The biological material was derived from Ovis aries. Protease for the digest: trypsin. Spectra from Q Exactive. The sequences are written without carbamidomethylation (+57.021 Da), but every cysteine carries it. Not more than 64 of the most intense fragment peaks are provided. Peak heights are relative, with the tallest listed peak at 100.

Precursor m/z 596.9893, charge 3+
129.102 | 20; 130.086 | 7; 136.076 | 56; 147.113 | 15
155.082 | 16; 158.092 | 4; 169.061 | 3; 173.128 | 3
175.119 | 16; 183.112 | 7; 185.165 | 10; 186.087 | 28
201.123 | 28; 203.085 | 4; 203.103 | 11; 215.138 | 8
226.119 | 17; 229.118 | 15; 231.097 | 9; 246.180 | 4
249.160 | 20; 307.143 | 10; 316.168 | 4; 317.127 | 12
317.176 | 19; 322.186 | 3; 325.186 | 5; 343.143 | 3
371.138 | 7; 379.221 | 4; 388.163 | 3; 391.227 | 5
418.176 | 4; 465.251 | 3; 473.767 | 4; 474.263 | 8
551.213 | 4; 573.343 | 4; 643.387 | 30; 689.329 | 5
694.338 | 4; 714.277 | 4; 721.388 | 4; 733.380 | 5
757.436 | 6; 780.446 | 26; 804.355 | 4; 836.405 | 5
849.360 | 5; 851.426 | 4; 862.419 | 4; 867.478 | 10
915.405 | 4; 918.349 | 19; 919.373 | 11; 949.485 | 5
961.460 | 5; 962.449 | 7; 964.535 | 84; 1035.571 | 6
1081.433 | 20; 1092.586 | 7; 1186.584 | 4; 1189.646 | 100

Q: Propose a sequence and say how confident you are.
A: ANMALVPGAPSHGQLVAR
Confidence in the match: 99%
Other contenders: none in contention

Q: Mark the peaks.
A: internal PG = 155.082 | a2 = 158.092 | b2-17 = 169.061 | y1 = 175.119 | b2 = 186.087 | internal MA = 203.085 | internal PGA = 226.119 | internal MAL = 316.168 | b3 = 317.127 | internal VPGA = 325.186 | b4-17 = 371.138 | b4 = 388.163 | y9-18^2 = 473.767 | y9-17^2 = 474.263 | y6 = 643.387 | y7 = 780.446 | y8 = 867.478 | y9 = 964.535 | y10 = 1035.571 | y11 = 1092.586 | y12 = 1189.646